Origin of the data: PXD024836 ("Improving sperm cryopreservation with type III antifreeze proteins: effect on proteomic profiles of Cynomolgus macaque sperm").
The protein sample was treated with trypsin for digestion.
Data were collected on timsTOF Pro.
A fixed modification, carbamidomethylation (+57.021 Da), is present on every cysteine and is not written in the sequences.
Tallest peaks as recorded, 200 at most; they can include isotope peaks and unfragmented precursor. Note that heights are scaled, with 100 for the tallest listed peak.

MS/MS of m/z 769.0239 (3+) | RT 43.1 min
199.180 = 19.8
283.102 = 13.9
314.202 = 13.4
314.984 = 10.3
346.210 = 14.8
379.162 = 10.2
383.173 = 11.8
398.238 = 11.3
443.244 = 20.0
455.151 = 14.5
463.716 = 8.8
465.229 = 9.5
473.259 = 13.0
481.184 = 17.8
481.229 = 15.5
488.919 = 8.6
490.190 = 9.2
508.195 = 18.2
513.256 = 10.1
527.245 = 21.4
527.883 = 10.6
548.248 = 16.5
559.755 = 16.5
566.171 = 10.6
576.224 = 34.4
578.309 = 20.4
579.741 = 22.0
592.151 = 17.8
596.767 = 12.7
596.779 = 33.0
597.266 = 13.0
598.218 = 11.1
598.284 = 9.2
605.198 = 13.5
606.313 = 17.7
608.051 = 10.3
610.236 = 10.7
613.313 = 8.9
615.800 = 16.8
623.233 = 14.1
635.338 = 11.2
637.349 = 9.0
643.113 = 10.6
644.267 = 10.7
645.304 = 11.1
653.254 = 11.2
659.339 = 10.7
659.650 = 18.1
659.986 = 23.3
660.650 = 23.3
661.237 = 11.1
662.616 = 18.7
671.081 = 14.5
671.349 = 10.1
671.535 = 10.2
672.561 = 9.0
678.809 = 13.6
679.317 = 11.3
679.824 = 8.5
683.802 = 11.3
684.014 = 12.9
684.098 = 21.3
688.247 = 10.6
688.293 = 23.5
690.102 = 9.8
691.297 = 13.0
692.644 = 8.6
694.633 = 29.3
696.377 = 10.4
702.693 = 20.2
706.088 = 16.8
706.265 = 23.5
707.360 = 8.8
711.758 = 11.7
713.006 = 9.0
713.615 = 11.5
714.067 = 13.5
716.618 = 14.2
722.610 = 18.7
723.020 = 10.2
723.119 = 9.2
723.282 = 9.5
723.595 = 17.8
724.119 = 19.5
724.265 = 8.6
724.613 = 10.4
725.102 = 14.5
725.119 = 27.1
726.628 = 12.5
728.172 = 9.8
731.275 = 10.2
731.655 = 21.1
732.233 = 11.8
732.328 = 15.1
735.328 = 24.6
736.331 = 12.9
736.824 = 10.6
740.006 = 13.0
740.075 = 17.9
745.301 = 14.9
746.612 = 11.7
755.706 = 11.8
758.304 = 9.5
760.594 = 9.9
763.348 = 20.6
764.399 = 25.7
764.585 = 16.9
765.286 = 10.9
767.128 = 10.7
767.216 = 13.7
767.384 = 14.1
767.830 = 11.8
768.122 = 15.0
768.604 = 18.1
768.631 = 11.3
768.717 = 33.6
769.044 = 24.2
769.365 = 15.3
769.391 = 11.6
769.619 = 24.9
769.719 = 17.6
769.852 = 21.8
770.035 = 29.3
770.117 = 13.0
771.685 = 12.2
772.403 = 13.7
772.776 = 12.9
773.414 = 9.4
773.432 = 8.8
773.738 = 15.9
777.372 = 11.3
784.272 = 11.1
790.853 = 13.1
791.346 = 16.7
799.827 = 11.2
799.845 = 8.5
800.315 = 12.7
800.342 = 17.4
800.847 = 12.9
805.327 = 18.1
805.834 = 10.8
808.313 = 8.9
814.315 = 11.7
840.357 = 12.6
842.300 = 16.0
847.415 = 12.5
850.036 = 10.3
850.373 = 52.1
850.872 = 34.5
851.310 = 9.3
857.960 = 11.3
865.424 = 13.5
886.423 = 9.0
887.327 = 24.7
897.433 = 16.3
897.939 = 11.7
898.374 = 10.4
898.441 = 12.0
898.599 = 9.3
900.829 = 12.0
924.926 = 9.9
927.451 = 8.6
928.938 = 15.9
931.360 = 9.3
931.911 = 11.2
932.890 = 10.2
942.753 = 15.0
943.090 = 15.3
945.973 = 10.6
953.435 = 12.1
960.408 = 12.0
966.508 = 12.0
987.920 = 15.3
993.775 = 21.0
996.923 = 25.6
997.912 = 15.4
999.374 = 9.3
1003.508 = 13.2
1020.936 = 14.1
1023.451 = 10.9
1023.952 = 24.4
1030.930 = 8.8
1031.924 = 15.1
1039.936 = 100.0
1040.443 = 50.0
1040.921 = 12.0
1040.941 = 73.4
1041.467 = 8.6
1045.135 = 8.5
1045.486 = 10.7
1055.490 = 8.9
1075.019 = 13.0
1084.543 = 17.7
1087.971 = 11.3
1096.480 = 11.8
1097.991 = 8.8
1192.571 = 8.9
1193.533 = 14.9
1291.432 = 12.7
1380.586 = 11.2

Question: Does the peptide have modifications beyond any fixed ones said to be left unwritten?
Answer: Nope.

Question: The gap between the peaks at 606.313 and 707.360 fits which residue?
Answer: Gap of 101.047 observed, consistent with residue mass 101.048 for threonine (T).

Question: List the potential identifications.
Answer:
* LLSEYTENYPCYHSYLPR - 0.90

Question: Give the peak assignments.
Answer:
- y16++, 1039.936
- y16++ 2nd isotope, 1040.941
- y13++, 850.373
- y16++ isotope, 1040.443
- y13++ isotope, 850.872
- y9++, 596.779
- y11++, 735.328
- prec-NH3+++, 763.348
- a5, 578.309
- b4, 443.244
- a2, 199.180
- internal YTEN, 508.195
- b5, 606.313
- y12-NH3++, 791.346
- y8++, 548.248
- y15-NH3++, 987.920
- b10-NH3, 1193.533
- y6, 772.403
- b3, 314.202
- y12-H2O++, 790.853
- y17++, 1096.480
- y17-NH3++, 1087.971
- y5, 635.338
- y14++, 931.911
- b6, 707.360
- y16-H2O++, 1030.930
- y12++, 799.845